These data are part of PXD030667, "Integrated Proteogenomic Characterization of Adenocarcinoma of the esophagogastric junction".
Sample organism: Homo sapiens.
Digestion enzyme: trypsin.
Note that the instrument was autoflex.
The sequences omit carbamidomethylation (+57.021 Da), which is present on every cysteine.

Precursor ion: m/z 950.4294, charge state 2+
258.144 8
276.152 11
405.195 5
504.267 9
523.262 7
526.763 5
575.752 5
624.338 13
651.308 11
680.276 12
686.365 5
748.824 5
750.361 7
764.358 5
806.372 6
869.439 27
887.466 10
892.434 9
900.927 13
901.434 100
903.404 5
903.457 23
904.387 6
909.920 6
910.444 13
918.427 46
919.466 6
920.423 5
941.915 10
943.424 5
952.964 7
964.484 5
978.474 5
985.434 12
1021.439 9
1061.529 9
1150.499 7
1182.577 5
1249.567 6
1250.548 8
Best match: RGS[+79.9663]IGENQVEVM[+15.9949]VEEK
Chance of being right: 99%
Molecular formula: C74H127N22O32PS | Matched intensity: 55% | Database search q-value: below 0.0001 | Protein: Caldesmon (CALD1, Q05682) | Residues: 200-215 | Organism: Homo sapiens | Measured neutral mass: 1898.844 Da
Annotation: y2-H2O (258.14), y2 (276.15), y3 (405.20), y4 (504.27), b10-H3PO4 2+ (526.76), b10 2+ (575.75), y5 (651.31), b6 (680.28), y6 (750.36), parent-H3PO4 2+ (901.43), parent-CH4SO 2+ (918.43), parent-NH3 2+ (941.92), y8 (978.47), b9 (1021.44), b10 (1150.50), b11 (1249.57)